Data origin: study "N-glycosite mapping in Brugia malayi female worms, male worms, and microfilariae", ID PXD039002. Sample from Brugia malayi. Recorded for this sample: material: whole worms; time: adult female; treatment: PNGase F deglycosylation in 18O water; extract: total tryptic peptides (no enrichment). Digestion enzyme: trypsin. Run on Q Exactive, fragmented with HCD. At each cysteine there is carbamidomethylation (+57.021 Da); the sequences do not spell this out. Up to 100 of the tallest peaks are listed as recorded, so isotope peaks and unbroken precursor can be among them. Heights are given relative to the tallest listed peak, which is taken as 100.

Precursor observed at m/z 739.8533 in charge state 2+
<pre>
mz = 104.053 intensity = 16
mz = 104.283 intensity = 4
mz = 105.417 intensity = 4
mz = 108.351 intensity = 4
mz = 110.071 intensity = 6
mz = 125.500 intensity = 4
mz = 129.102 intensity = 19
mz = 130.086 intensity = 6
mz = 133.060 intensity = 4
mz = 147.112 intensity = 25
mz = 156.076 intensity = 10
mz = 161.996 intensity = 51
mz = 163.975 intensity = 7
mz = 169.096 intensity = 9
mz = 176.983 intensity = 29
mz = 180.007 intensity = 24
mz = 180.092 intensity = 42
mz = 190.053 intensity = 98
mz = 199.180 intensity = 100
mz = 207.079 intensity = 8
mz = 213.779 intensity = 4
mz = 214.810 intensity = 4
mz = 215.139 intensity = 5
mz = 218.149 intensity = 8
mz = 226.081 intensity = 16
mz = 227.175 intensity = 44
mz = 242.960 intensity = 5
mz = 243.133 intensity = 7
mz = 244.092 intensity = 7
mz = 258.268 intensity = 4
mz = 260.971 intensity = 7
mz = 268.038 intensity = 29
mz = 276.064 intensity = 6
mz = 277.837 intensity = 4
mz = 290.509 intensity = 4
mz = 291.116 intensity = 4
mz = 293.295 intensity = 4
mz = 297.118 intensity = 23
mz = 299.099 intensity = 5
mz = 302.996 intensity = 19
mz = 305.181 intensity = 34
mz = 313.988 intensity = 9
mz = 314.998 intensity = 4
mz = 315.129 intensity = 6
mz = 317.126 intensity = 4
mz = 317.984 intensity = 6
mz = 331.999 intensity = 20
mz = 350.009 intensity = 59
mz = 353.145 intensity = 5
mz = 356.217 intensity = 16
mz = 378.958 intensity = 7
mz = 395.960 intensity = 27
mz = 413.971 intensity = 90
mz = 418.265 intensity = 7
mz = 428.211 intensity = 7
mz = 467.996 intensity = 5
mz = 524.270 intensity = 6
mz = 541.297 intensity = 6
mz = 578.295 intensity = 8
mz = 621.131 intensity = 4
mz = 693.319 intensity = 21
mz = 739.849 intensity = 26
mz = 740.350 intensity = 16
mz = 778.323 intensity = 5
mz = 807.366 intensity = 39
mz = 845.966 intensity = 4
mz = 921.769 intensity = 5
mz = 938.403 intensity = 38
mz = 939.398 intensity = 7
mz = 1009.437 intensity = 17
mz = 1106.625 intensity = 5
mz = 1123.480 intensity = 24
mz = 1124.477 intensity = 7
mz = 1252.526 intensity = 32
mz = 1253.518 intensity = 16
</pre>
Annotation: 147.112 y1 +K | 218.149 y2 +A | 305.181 y3 +S | 418.265 y4 +L | 578.295 y5 +C | 693.319 y6 +D | 807.366 y7 +N | 938.403 y8 +M | 1009.437 y9 +A | 1123.480 y10 +N | 1252.526 y11 +E | 227.175 b2 +LL | 356.217 b3 +E | 541.297 b5 +NA | 129.102 y1-H2O | 130.086 y1-NH3 | 524.270 b5-NH3 | 199.180 a2 | 739.849 p 2+ | 297.118 int ENA-H2O | 315.129 int ENA | 317.126 int NAM | 428.211 int LENA | 104.053 Imm-M | 740.350 p 2+ isotope | 1124.477 y10 isotope
Best candidate: LLENAMNDCLSAK (near certain)
Modified residues: only the fixed ones; Elemental formula: C60H103N17O22S2; Calculated mass: 1477.6905 Da; Intensity explained: 44%; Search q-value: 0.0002; Protein: UMP-CMP kinase (Bm3965, A0A0K0JCL7); Observed mass: 1477.692 Da; Order taken from the database: none